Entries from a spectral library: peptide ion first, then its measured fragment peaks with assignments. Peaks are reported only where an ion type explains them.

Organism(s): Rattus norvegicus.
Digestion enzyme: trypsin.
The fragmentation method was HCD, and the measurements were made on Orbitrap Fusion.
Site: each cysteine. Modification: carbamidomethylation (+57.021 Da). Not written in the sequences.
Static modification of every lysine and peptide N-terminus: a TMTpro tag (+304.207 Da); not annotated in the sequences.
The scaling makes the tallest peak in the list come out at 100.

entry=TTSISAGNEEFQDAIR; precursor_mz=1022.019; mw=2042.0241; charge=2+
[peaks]
#1 175.119 / 53 = y(1)
#2 244.093 / 6 = internal-NE
#3 271.177 / 6 = y(2)-NH3
#4 305.214 / 44 = tag ion
#5 359.240 / 100 = y(3)
#6 378.267 / 9 = a(1)
#7 406.262 / 42 = b(1)
#8 479.315 / 7 = a(2)
#9 507.310 / 18 = b(2)
#10 576.331 / 9 = b(3)-H2O
#11 594.342 / 39 = b(3)
#12 679.431 / 8 = a(4)
#13 689.415 / 9 = b(4)-H2O
#14 707.425 / 23 = b(4)
#15 749.394 / 25 = y(6)
#16 776.451 / 6 = b(5)-H2O
#17 794.457 / 20 = b(5)
#18 865.494 / 12 = b(6)
#19 878.436 / 15 = y(7)
#20 922.517 / 8 = b(7)
#21 1007.479 / 8 = y(8)
#22 1013.013 / 13 = p-H2O^2
#23 1104.493 / 6 = y(9)-NH3
#24 1178.544 / 15 = y(10)
#25 1249.579 / 10 = y(11)
#26 1294.646 / 7 = b(10)
#27 1336.612 / 27 = y(12)
#28 1449.696 / 11 = y(13)
#29 1536.724 / 11 = y(14)
#30 1637.773 / 15 = y(15)
$$$$
ID confidence: confident

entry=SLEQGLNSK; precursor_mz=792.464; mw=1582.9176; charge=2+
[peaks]
#1 305.214 / 86 = tag ion
#2 364.252 / 11 = a(1)
#3 392.246 / 85 = b(1)
#4 451.320 / 100 = y(1)
#5 505.330 / 37 = b(2)
#6 538.352 / 54 = y(2)
#7 606.378 / 15 = a(3)
#8 634.372 / 79 = b(3)
#9 652.394 / 59 = y(3)
#10 734.437 / 11 = a(4)
#11 762.431 / 48 = b(4)
#12 765.478 / 16 = y(4)
#13 783.952 / 29 = p-NH3^2
#14 819.452 / 49 = b(5)
#15 822.499 / 56 = y(5)
#16 904.541 / 17 = a(6)
#17 932.538 / 41 = b(6)
#18 950.557 / 23 = y(6)
#19 1046.578 / 29 = b(7)
#20 1079.600 / 19 = y(7)
#21 1192.683 / 11 = y(8)
$$$$
ID confidence: confident

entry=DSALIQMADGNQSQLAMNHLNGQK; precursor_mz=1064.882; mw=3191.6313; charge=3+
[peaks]
#1 305.214 / 38 = tag ion
#2 420.241 / 32 = b(1)
#3 451.320 / 43 = y(1)
#4 507.273 / 10 = b(2)
#5 578.310 / 45 = b(3)
#6 636.400 / 32 = y(3)
#7 663.400 / 11 = a(4)
#8 691.394 / 100 = b(4)
#9 750.442 / 41 = y(4)
#10 776.482 / 9 = a(5)
#11 804.478 / 57 = b(5)
#12 863.527 / 22 = y(5)
#13 932.536 / 44 = b(6)
#14 1000.586 / 13 = y(6)
#15 1114.626 / 8 = y(7)
#16 1134.613 / 9 = b(8)
#17 1249.642 / 9 = b(9)
#18 1250.644 / 9 = b(9) 13C
#19 1316.708 / 8 = y(9)
$$$$
ID confidence: confident